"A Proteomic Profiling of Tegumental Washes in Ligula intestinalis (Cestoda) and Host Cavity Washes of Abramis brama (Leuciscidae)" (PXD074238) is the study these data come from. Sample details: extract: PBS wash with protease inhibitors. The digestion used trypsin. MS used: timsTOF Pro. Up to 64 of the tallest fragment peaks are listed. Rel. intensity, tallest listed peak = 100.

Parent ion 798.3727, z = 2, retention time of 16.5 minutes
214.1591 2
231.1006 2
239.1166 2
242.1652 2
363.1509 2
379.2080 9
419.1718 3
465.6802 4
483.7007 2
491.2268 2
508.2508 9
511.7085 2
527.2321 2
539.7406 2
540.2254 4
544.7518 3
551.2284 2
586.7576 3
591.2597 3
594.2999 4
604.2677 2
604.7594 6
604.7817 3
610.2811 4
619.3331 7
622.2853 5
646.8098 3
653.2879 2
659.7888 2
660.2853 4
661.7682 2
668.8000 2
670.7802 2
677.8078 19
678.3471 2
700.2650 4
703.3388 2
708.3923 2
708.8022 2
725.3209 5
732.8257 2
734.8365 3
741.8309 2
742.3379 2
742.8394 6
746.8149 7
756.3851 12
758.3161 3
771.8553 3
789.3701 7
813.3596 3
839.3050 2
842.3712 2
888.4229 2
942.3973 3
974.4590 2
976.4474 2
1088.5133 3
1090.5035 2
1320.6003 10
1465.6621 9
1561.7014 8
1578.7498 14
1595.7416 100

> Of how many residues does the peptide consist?
The peptide is 13 residues long.

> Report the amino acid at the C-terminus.
Lysine, K.

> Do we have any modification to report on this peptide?
Nope.

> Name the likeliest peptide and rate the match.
{"LQHENSMHTELEK": "99%"}

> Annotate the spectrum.
214.1591: a2, 379.2080: b3, 491.2268: b4-NH3, 508.2508: b4, 539.7406: b9²⁺, 544.7518: y9²⁺, 594.2999: a5, 604.2677: b10²⁺, 619.3331: y5, 622.2853: b5, 668.8000: y11-H2O²⁺, 677.8078: y11²⁺, 725.3209: b12²⁺, 732.8257: y12-H2O²⁺, 741.8309: y12²⁺, 742.3379: y12²⁺ iso1, 756.3851: y6, 789.3701: parent-H2O²⁺, 974.4590: y8, 1088.5133: y9, 1320.6003: b11, 1465.6621: y12-NH3, 1595.7416: parent

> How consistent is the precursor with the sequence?
The calculated m/z comes out at 798.3778, for an error of -6.3 ppm.

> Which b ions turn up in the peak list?
b3, b4, b5, b9, b10, b11 and b12.